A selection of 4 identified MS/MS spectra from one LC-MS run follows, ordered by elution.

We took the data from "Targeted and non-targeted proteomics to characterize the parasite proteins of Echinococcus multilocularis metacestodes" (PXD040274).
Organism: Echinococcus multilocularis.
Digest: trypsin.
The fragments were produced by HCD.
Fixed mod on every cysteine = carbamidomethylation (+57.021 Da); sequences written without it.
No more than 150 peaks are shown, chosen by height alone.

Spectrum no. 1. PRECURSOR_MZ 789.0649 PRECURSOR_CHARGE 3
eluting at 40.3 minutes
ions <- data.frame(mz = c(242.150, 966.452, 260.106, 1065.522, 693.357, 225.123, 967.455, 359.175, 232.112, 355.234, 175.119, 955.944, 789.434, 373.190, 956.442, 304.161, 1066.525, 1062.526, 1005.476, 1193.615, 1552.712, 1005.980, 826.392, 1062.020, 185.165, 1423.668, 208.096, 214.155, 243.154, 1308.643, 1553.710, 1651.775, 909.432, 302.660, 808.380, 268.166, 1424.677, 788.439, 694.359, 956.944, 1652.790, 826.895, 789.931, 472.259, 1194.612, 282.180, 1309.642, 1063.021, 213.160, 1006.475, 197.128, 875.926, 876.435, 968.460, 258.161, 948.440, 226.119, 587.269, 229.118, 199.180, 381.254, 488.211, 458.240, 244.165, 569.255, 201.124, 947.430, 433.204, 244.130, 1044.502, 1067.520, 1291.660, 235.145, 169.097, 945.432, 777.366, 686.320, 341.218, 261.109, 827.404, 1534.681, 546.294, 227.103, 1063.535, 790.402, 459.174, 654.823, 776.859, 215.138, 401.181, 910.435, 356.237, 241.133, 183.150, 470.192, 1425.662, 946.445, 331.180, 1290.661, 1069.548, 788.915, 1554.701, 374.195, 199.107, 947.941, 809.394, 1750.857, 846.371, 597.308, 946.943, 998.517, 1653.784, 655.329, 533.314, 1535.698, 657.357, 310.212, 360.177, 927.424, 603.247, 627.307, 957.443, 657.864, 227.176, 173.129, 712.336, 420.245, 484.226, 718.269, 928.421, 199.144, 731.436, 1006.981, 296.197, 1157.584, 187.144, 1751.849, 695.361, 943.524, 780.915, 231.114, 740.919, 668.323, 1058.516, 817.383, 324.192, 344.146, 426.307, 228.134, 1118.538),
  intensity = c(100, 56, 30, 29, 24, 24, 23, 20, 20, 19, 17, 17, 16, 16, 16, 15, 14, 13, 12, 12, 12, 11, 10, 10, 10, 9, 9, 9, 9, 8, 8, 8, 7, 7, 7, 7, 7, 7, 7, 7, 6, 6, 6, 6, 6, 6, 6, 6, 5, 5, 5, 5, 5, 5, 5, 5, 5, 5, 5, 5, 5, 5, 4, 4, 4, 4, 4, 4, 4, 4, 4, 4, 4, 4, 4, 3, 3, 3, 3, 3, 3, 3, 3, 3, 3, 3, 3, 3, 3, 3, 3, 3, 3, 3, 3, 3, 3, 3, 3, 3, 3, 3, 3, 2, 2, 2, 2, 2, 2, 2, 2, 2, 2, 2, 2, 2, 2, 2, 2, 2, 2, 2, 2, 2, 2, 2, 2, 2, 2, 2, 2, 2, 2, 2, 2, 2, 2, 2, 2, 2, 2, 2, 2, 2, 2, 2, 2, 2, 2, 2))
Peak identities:
m/z 175.119: y1
m/z 185.165: internal IV-CO
m/z 199.144: internal VV
m/z 201.124: internal VE-CO
m/z 213.160: internal IV
m/z 214.155: a2
m/z 225.123: b2-NH3
m/z 229.118: internal VE
m/z 232.112: internal VC-CO
m/z 242.150: b2
m/z 243.154: b2 isotope
m/z 244.130: internal DK
m/z 260.106: internal VC
m/z 261.109: internal VC isotope
m/z 304.161: y2
m/z 341.218: internal QIV
m/z 344.146: internal VED
m/z 355.234: b3
m/z 356.237: b3 isotope
m/z 359.175: internal VCV
m/z 360.177: internal VCV isotope
m/z 373.190: internal IVC
m/z 374.195: internal IVC isotope
m/z 433.204: y3
m/z 458.240: internal VCVV
m/z 459.174: internal VEDD
m/z 472.259: internal IVCV
m/z 597.308: y10²⁺
m/z 654.823: y11²⁺
m/z 655.329: y11²⁺ isotope
m/z 693.357: y5
m/z 694.359: y5 isotope
m/z 695.361: y5 2nd isotope
m/z 712.336: y12²⁺
m/z 776.859: y13²⁺
m/z 777.366: y13²⁺ isotope
m/z 808.380: y6
m/z 817.383: y14-H2O²⁺
m/z 826.392: y14²⁺
m/z 826.895: y14²⁺ isotope
m/z 827.404: y14²⁺ 2nd isotope
m/z 875.926: y15²⁺
m/z 876.435: y15²⁺ isotope
m/z 909.432: y7
m/z 910.435: y7 isotope
m/z 947.430: y16-NH3²⁺
m/z 948.440: y8-H2O
m/z 955.944: y16²⁺
m/z 956.442: y16²⁺ isotope
m/z 956.944: y16²⁺ 2nd isotope
m/z 957.443: y16²⁺ 3rd isotope
m/z 966.452: y8
m/z 967.455: y8 isotope
m/z 968.460: y8 2nd isotope
m/z 1005.476: y17²⁺
m/z 1005.980: y17²⁺ isotope
m/z 1006.475: y17²⁺ 2nd isotope
m/z 1006.981: y17²⁺ 3rd isotope
m/z 1062.020: y18²⁺
m/z 1062.526: y18²⁺ isotope
m/z 1063.021: y18²⁺ 2nd isotope
m/z 1065.522: y9
m/z 1066.525: y9 isotope
m/z 1067.520: y9 2nd isotope
m/z 1193.615: y10
m/z 1194.612: y10 isotope
m/z 1308.643: y11
m/z 1309.642: y11 isotope
m/z 1423.668: y12
m/z 1424.677: y12 isotope
m/z 1552.712: y13
m/z 1553.710: y13 isotope
m/z 1554.701: y13 2nd isotope
m/z 1651.775: y14
m/z 1652.790: y14 isotope
m/z 1653.784: y14 2nd isotope
m/z 1750.857: y15
m/z 1751.849: y15 isotope
ID: LQIVCVVEDDKVGTDFLEER as its M+1 isotope (prob. 0.99)
Modified residues: only the fixed ones
Chemical formula: C102H166N26O36S
Organism: Echinococcus multilocularis
Precursor neutral mass: 2364.173 Da (M+1 peak)

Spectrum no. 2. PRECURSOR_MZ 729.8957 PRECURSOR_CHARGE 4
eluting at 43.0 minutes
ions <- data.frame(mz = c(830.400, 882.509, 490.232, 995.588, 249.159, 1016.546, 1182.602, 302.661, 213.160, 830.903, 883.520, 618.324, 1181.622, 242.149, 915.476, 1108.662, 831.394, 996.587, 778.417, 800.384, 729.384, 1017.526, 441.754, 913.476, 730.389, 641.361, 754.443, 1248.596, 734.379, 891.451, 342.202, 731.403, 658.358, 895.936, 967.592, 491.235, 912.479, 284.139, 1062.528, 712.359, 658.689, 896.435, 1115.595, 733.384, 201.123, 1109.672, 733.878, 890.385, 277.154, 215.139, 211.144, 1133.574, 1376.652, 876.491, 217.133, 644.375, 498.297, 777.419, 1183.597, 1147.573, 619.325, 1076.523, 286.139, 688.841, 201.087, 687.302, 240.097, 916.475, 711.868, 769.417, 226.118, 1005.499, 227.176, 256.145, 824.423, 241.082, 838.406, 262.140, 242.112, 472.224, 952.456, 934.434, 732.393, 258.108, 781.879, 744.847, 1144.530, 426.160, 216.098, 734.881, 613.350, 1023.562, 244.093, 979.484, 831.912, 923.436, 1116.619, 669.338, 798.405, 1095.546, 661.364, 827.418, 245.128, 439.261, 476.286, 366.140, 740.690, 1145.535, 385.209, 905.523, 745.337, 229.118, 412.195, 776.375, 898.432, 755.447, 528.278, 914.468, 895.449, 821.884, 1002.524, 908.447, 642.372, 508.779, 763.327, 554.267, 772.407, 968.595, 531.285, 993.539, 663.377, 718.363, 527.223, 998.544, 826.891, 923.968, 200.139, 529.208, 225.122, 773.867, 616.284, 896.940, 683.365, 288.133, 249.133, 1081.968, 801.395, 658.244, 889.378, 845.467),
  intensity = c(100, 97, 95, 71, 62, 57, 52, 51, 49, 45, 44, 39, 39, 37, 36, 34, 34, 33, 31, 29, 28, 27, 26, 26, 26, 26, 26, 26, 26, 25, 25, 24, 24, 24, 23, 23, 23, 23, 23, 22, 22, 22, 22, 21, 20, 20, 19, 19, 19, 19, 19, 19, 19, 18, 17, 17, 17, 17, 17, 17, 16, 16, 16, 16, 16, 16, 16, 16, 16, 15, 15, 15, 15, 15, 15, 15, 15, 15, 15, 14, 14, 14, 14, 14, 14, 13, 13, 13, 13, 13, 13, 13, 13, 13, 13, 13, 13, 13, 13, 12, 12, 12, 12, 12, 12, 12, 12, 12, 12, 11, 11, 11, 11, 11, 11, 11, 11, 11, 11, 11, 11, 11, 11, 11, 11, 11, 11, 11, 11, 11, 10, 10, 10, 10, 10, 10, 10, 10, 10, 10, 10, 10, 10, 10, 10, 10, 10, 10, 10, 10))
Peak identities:
m/z 227.176: b2
m/z 262.140: y2
m/z 286.139: internal VGE
m/z 342.202: internal EVI
m/z 385.209: internal VGEV
m/z 441.754: b7²⁺
m/z 472.224: y4-H2O
m/z 490.232: y4
m/z 491.235: y4 isotope
m/z 498.297: b8²⁺
m/z 508.779: y9²⁺
m/z 528.278: internal LREE
m/z 618.324: y5
m/z 619.325: y5 isotope
m/z 641.361: b5
m/z 683.365: y12²⁺
m/z 711.868: y13²⁺
m/z 754.443: b6
m/z 755.447: b6 isotope
m/z 882.509: b7
m/z 883.520: b7 isotope
m/z 895.449: y16-H2O²⁺
m/z 895.936: y16-NH3²⁺
m/z 896.435: y16-NH3²⁺ isotope
m/z 896.940: y16-NH3²⁺ 2nd isotope
m/z 967.592: a8
m/z 968.595: a8 isotope
m/z 995.588: b8
m/z 996.587: b8 isotope
m/z 998.544: y9-H2O
m/z 1016.546: y9
m/z 1017.526: y18²⁺
m/z 1108.662: b9
m/z 1109.672: b9 isotope
m/z 1115.595: y10
ID: LLREELQLLQEQGSYVGEVIKPMDK as its M+1 isotope (prob. 0.98)
Modified residues: none
Chemical formula: C129H215N33O41S
Organism: Echinococcus multilocularis
Precursor neutral mass: 2915.554 Da (M+1 peak)

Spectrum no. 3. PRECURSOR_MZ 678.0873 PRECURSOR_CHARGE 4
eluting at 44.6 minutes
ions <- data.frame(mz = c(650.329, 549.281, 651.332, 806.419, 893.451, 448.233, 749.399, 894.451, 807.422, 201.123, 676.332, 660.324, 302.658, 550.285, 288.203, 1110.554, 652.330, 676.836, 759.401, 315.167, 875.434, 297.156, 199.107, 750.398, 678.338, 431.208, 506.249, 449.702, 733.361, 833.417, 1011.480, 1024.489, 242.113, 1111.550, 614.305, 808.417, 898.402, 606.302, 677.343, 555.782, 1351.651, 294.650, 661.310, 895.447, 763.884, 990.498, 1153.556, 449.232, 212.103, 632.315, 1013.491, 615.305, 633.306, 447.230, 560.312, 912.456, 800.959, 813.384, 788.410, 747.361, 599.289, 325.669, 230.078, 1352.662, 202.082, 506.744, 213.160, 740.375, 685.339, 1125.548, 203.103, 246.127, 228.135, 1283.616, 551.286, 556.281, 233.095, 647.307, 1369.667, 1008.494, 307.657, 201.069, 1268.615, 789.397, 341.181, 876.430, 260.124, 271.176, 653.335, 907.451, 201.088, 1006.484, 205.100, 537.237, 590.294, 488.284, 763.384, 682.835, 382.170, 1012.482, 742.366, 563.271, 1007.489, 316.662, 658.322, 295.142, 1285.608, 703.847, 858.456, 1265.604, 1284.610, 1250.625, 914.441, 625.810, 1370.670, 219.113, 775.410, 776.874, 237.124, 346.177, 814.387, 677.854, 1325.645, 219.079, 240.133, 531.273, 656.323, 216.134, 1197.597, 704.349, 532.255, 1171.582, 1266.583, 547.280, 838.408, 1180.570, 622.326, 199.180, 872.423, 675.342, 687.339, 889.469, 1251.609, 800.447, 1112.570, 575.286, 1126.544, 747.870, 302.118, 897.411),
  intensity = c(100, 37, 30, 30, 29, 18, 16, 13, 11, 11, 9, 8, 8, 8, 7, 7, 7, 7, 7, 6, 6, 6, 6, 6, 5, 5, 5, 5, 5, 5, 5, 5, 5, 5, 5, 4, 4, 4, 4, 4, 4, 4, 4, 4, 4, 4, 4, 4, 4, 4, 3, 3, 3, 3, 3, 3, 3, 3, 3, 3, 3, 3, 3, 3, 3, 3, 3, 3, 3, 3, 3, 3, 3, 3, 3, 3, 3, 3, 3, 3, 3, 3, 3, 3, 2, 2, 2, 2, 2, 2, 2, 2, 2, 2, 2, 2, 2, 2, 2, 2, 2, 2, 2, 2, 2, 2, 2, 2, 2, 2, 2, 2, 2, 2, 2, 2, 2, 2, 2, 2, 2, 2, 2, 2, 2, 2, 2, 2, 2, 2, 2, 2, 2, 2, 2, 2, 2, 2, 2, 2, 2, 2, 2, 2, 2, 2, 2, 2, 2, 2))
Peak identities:
m/z 199.107: internal PT
m/z 201.069: internal MS-H2O
m/z 201.123: b2
m/z 202.082: internal SN
m/z 203.103: internal TT
m/z 205.100: internal TM-CO
m/z 212.103: internal NP
m/z 213.160: internal LV
m/z 219.079: internal MS
m/z 228.135: internal LN
m/z 233.095: internal TM
m/z 242.113: internal SAT-H2O
m/z 260.124: internal SAT
m/z 271.176: y2-NH3
m/z 288.203: y2
m/z 297.156: b3-H2O
m/z 315.167: b3
m/z 316.662: y5-H2O²⁺
m/z 325.669: y5²⁺
m/z 431.208: y3-NH3
m/z 447.230: y8²⁺
m/z 448.233: y3
m/z 531.273: y4-H2O
m/z 532.255: y4-NH3
m/z 549.281: y4
m/z 550.285: y4 isotope
m/z 551.286: y4 2nd isotope
m/z 563.271: y10²⁺
m/z 632.315: y5-H2O
m/z 633.306: y5-NH3
m/z 647.307: internal PTYGDL
m/z 650.329: y5
m/z 651.332: y5 isotope
m/z 652.330: y5 2nd isotope
m/z 653.335: y5 3rd isotope
m/z 658.322: b6-H2O
m/z 676.332: b6
m/z 682.835: y13-H2O²⁺
m/z 703.847: b13-H2O²⁺
m/z 704.349: b13-H2O²⁺ isotope
m/z 733.361: b7
m/z 749.399: y6
m/z 750.398: y6 isotope
m/z 788.410: y7-H2O
m/z 789.397: y7-NH3
m/z 806.419: y7
m/z 807.422: y7 isotope
m/z 833.417: b16-H2O²⁺
m/z 875.434: y8-H2O
m/z 876.430: y8-H2O isotope
m/z 893.451: y8
m/z 894.451: y8 isotope
m/z 895.447: y8 2nd isotope
m/z 1006.484: y9-H2O
m/z 1007.489: y9-H2O isotope
m/z 1008.494: y9-H2O 2nd isotope
m/z 1024.489: y9
m/z 1125.548: y10
m/z 1126.544: y10 isotope
m/z 1265.604: y12-H2O
m/z 1266.583: y12-NH3
m/z 1283.616: y12
m/z 1284.610: y12 isotope
m/z 1285.608: y12 2nd isotope
m/z 1325.645: b12
ID: LSNPTYGDLNHLVSATMSGVTTCLR as its M+2 isotope (prob. 0.99)
Modified residues: only the fixed ones
Chemical formula: C114H187N33O39S2
Organism: Echinococcus multilocularis
Precursor neutral mass: 2708.320 Da (M+2 peak)

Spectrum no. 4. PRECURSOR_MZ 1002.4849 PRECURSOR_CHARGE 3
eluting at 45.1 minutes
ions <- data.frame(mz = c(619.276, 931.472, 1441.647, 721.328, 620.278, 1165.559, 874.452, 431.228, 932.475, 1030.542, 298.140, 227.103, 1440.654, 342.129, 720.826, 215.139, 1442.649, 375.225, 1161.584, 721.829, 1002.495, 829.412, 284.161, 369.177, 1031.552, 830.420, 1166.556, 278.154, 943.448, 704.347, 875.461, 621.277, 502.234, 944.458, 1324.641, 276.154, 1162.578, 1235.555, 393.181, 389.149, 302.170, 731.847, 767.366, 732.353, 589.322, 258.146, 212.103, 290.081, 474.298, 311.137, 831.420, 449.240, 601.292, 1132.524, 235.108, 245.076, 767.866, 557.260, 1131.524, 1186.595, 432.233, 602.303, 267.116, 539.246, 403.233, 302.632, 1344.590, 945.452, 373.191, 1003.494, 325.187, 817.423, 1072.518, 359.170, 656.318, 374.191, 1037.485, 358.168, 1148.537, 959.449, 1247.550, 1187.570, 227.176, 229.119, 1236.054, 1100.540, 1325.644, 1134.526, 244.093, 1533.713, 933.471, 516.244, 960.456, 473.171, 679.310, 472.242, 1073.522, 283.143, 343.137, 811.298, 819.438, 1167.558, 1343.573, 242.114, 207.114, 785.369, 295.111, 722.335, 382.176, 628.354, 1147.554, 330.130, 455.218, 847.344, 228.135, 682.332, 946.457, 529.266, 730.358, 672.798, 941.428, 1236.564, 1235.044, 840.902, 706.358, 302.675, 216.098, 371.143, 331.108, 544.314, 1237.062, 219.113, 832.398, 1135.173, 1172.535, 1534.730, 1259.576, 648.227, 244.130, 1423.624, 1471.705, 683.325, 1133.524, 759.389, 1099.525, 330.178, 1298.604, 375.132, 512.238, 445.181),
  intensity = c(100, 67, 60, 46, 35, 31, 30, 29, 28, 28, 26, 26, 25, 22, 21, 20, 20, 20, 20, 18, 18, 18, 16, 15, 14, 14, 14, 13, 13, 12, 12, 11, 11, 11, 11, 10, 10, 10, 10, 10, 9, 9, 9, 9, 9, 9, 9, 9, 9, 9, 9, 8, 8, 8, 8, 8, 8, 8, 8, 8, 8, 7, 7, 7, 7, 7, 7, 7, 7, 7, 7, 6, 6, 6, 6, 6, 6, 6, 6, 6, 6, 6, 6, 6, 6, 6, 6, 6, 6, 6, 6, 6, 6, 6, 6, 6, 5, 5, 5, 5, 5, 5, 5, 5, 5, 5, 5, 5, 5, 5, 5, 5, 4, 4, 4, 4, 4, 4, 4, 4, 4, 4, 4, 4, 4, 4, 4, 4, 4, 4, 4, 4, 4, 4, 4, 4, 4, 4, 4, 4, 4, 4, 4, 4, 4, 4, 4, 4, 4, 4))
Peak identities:
m/z 228.135: internal GGI
m/z 258.146: y2-H2O
m/z 276.154: y2
m/z 298.140: internal PEA
m/z 330.130: internal DDV
m/z 369.177: internal PEAA
m/z 375.132: internal MDQ
m/z 375.225: y3
m/z 382.176: internal AFY
m/z 474.298: y4
m/z 516.244: internal PEAAF
m/z 589.322: y5
m/z 679.310: internal PEAAFY
m/z 704.347: y6
m/z 731.847: b13²⁺
m/z 732.353: b13²⁺ isotope
m/z 767.366: b14²⁺
m/z 767.866: b14²⁺ isotope
m/z 817.423: y7
m/z 832.398: b15-NH3²⁺
m/z 840.902: b15²⁺
m/z 874.452: y8
m/z 875.461: y8 isotope
m/z 931.472: y9
m/z 932.475: y9 isotope
m/z 933.471: y9 2nd isotope
m/z 959.449: y26³⁺
m/z 1030.542: y10
m/z 1031.552: y10 isotope
m/z 1037.485: b18²⁺
m/z 1147.554: b10-H2O
m/z 1148.537: b10-NH3
m/z 1161.584: y11
m/z 1162.578: y11 isotope
m/z 1165.559: b10
m/z 1166.556: b10 isotope
m/z 1167.558: b10 2nd isotope
m/z 1324.641: y12
m/z 1325.644: y12 isotope
m/z 1471.705: y13
m/z 1533.713: b14
ID: KILSGEMDQYPEAAFYMVGGIDDVVEK as its M+1 isotope (prob. 0.99)
Modified residues: none
Chemical formula: C134H206N30O44S2
Organism: Echinococcus multilocularis
Precursor neutral mass: 3004.433 Da (M+1 peak)